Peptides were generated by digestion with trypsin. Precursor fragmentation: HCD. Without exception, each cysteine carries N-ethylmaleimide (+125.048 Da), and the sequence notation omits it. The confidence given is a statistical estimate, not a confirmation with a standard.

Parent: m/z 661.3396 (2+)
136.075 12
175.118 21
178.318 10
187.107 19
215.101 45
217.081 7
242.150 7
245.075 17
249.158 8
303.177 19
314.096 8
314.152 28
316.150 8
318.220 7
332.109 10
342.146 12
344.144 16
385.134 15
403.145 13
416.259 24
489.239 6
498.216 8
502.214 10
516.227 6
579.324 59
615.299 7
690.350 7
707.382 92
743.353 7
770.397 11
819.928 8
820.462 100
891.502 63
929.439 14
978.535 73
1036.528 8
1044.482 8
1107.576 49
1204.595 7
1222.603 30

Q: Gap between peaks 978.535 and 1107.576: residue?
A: The observed gap, 129.041, agrees with the residue mass of glutamate (E), 129.043.

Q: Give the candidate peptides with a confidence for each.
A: VDESALQYLQR
Certainty: 0.99

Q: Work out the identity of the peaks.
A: immonium Y 136.075, y(1) 175.118, a(2) 187.107, b(2) 215.101, int ES 217.081, int LQ 242.150, int DE 245.075, y(2) 303.177, int DES-H2O 314.096, a(3) 316.150, int DES 332.109, b(3) 344.144, int DESA 403.145, y(3) 416.259, b(5) 502.214, y(4) 579.324, b(6) 615.299, y(5)-NH3 690.350, y(5) 707.382, b(7) 743.353, y(6) 820.462, y(7) 891.502, y(8) 978.535, y(9) 1107.576, y(10)-H2O 1204.595, y(10) 1222.603

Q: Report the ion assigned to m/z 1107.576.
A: The identity of the m/z 1107.576 peak is y(9): the last 9 residues (ESALQYLQR), charge 1+.

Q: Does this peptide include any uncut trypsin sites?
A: Count: 0.

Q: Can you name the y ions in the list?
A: y1, y2, y3, y4, y5, y6, y7, y8, y9 and y10.